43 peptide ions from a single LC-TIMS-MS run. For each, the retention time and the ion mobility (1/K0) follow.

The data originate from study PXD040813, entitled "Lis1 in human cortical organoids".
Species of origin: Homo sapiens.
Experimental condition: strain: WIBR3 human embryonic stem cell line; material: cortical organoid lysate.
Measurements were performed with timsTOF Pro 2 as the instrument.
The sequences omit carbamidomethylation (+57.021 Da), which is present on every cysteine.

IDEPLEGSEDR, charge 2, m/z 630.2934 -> 1/K0 0.887, RT 24.5 min
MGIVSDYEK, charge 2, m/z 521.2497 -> 1/K0 0.844, RT 28.6 min
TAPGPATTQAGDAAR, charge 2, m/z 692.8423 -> 1/K0 0.920, RT 11.7 min
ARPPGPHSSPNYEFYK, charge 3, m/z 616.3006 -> 1/K0 0.855, RT 26.0 min
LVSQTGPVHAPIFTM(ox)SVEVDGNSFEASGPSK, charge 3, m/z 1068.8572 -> 1/K0 1.054, RT 59.8 min
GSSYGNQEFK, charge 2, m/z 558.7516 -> 1/K0 0.838, RT 12.1 min
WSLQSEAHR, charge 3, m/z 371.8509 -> 1/K0 0.686, RT 18.9 min
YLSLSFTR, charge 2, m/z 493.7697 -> 1/K0 0.817, RT 27.4 min
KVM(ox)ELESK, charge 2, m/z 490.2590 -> 1/K0 0.806, RT 4.0 min
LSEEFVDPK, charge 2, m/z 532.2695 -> 1/K0 0.838, RT 31.9 min
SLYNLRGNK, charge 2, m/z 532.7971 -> 1/K0 0.843, RT 13.7 min
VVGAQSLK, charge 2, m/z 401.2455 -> 1/K0 0.735, RT 11.0 min
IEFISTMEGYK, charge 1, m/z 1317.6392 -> 1/K0 1.540, RT 54.4 min
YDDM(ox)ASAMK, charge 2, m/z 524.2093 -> 1/K0 0.817, RT 10.4 min
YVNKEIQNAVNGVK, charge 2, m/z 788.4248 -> 1/K0 1.015, RT 32.2 min
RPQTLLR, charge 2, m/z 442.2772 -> 1/K0 0.789, RT 8.7 min
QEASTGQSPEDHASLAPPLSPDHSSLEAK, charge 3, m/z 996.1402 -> 1/K0 0.959, RT 39.5 min
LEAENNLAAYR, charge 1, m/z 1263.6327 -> 1/K0 1.539, RT 30.6 min
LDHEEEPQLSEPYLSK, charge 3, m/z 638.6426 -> 1/K0 0.790, RT 40.8 min
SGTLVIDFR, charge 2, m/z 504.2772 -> 1/K0 0.790, RT 50.0 min
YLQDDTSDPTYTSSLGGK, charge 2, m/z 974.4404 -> 1/K0 1.071, RT 39.5 min
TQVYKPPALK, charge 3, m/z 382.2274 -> 1/K0 0.714, RT 21.2 min
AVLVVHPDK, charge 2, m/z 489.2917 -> 1/K0 0.801, RT 14.9 min
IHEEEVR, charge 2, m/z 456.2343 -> 1/K0 0.802, RT 3.5 min
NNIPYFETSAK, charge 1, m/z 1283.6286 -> 1/K0 1.535, RT 39.2 min
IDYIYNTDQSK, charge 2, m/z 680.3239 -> 1/K0 0.957, RT 32.3 min
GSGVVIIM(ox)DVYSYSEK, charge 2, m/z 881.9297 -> 1/K0 1.054, RT 59.6 min
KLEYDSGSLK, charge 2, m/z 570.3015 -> 1/K0 0.865, RT 16.2 min
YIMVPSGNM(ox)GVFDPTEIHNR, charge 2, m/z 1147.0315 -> 1/K0 1.185, RT 56.2 min
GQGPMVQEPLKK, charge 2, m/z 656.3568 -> 1/K0 0.926, RT 17.9 min
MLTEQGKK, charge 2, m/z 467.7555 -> 1/K0 0.772, RT 2.5 min
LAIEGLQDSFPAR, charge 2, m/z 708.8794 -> 1/K0 0.978, RT 57.1 min
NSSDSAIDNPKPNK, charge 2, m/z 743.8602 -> 1/K0 0.951, RT 7.2 min
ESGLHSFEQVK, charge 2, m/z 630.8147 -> 1/K0 0.904, RT 21.7 min
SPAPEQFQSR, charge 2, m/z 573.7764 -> 1/K0 0.847, RT 15.3 min
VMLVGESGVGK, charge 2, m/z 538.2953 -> 1/K0 0.842, RT 32.1 min
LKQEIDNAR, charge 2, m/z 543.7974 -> 1/K0 0.846, RT 6.7 min
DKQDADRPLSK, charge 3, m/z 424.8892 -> 1/K0 0.705, RT 3.5 min
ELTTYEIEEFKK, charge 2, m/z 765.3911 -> 1/K0 1.005, RT 41.7 min
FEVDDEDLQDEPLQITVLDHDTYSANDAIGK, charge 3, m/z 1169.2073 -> 1/K0 1.064, RT 73.9 min
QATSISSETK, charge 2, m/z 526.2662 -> 1/K0 0.803, RT 6.7 min
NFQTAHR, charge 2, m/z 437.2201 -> 1/K0 0.750, RT 1.4 min
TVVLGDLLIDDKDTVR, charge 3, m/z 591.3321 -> 1/K0 0.883, RT 61.0 min